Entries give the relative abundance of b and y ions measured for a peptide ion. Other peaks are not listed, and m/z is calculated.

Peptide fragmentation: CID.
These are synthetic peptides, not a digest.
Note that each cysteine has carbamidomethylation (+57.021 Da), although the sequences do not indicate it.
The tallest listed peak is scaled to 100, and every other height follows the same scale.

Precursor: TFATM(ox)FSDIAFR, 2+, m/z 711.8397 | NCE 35
249.123	17	b2
320.160	15	b3
322.187	29	y2
393.224	47	y3
421.208	11	b4
428.222	2	y7(2+)
501.739	17	y8(2+)
506.309	56	y4
552.263	22	y9(2+)
568.244	17	b5
587.782	49	y10(2+)
621.336	34	y5
661.316	23	y11(2+)
708.367	1	y6
715.312	1	b6
802.344	11	b7
855.436	100	y7
917.371	24	b8
1002.471	56	y8
1030.455	28	b9
1101.492	19	b10
1103.519	56	y9
1174.556	61	y10
1248.561	13	b11
1321.625	1	y11

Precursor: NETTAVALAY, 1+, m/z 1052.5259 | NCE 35
345.140	1	b3
366.202	1	y3
437.239	1	y4
446.188	1	b4
517.225	2	b5
536.308	1	y5
607.345	1	y6
616.294	8	b6
687.331	10	b7
708.393	1	y7
800.415	39	b8
809.440	5	y8
871.452	100	b9
938.483	1	y9

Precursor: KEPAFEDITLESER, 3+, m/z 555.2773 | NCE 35
175.119	6	y1
178.102	1	b3(2+)
196.100	1	y3(2+)
258.145	2	b2
260.622	1	y4(2+)
287.155	2	b5(2+)
304.162	11	y2
317.164	12	y5(2+)
351.676	3	b6(2+)
355.198	2	b3
367.688	28	y6(2+)
391.194	38	y3
409.190	7	b7(2+)
424.230	9	y7(2+)
426.235	5	b4
465.732	67	b8(2+)
481.743	5	y8(2+)
516.256	44	b9(2+)
520.236	100	y4
546.264	16	y9(2+)
572.798	36	b10(2+)
573.303	40	b5
619.799	3	y10(2+)
633.320	51	y5
637.319	41	b11(2+)
655.317	4	y11(2+)
680.835	21	b12(2+)
702.346	10	b6
703.844	11	y12(2+)
734.368	60	y6
745.357	17	b13(2+)
768.365	12	y13(2+)
817.373	24	b7
847.452	2	y7
930.457	19	b8
962.479	2	y8
1031.504	9	b9
1091.521	1	y9
1144.589	1	b10
1238.590	1	y10
1273.631	1	b11
1309.627	1	y11
1360.663	1	b12

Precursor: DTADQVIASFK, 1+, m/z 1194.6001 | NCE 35
381.213	7	y3
403.146	2	b4
452.250	54	y4
531.205	11	b5
565.334	58	y5
630.273	41	b6
664.403	25	y6
743.357	42	b7
792.461	87	y7
814.394	27	b8
901.426	29	b9
907.488	22	y8
978.525	16	y9
1048.495	12	b10
1079.573	100	y10